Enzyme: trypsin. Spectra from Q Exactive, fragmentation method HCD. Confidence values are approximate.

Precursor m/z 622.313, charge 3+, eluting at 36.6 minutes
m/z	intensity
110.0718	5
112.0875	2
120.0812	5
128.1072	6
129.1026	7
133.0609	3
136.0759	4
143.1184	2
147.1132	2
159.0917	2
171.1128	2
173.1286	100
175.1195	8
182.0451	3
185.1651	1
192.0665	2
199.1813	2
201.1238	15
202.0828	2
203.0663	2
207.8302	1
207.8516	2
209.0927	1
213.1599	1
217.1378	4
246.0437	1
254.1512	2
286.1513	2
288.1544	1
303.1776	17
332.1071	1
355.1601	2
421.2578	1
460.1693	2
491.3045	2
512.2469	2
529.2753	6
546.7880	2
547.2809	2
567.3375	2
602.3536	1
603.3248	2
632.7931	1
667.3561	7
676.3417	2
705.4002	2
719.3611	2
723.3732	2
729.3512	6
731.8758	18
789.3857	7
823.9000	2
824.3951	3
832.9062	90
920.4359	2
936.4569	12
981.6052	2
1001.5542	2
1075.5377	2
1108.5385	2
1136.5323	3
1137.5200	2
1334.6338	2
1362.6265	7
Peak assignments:
y1	175.1195
y2	303.1776
y4	529.2753
y5	676.3417
y7	936.4569
y8++	546.7880
y9++	603.3248
y10++	667.3561
y11++	731.8758
y12++	789.3857
y13++	832.9062
b2	201.1238
b3	288.1544
y2-NH3	286.1513
y4-NH3	512.2469
y8-NH3	1075.5377
y13-H2O++	823.9000
y13-NH3++	824.3951
a2	173.1286
SD internal	203.0663
SDE internal	332.1071
PEQ internal	355.1601
SDEQ internal	460.1693
immonium R-NH3	112.0875
immonium F	120.0812
immonium Y	136.0759
Assignment: SISDEQLRPYFPEQR (0.99)
PTMs: none; Molecular formula: C82H125N23O27; Calculated mass: 1863.9115 Da; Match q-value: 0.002; Neutral mass: 1863.917 Da; Stretches of unproven order: S1-I2, P9-Y10, P12-E13